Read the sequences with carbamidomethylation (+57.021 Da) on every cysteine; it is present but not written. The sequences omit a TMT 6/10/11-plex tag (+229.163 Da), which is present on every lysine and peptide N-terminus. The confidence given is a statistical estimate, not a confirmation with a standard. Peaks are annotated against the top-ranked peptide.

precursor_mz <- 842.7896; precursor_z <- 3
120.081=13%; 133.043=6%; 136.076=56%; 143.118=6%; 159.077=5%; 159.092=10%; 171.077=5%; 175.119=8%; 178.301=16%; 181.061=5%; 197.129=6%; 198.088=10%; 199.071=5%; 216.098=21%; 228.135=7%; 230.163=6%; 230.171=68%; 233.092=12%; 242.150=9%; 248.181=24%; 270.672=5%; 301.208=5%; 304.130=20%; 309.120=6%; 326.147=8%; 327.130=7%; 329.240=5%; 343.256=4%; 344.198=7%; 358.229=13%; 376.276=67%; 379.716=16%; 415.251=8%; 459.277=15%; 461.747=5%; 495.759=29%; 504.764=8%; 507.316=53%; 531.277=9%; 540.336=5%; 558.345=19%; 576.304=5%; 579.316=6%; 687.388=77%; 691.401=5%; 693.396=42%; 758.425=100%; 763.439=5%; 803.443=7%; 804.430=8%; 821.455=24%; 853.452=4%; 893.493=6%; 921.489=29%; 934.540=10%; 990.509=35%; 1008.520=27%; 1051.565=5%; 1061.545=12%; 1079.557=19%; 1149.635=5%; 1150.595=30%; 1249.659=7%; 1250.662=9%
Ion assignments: 376.276 y1+, 507.316 y2+, 693.396 y3+, 821.455 y4+, 934.540 y5+, 1149.635 y7+, 358.229 b1+, 459.277 b2+, 558.345 b3+, 687.388 b4+, 758.425 b5+, 921.489 b6+, 1008.520 b7+, 1079.557 b8+, 1150.595 b9+, 1249.659 b10+, 803.443 y4-H2O+, 804.430 y4-NH3+, 540.336 b3-H2O+, 990.509 b7-H2O+, 1061.545 b8-H2O+, 893.493 a6+, 1051.565 a8+, 159.077 int(SA), 198.088 int(QS-H2O), 216.098 int(QS), 228.135 int(VQ), 242.150 int(QL), 136.076 Y immonium, 159.092 W immonium, 230.171 intact tag, 1250.662 b10+ isotope
Call: QTVEAYSAAVQSQLQWMK (prob. 99%)
Bond coverage: 16 of 17 | From protein: Microtubule-actin cross-linking factor 1, isoforms 1/2/3/4 (Macf1, Q9QXZ0) | Taxon: Mus musculus | Stretches of unproven order: S12-Q13

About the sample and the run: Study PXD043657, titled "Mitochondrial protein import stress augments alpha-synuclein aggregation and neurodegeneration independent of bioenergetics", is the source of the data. The sample was obtained from Mus musculus. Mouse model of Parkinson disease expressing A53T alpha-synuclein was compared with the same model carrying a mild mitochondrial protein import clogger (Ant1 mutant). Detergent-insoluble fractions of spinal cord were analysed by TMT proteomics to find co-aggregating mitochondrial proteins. The sample: material: spinal cord, Triton X-100 insoluble fraction; extract: 0.5% Triton X-100 insoluble fraction. The protein sample was treated with trypsin for digestion. The spectra were recorded on Orbitrap Fusion Lumos.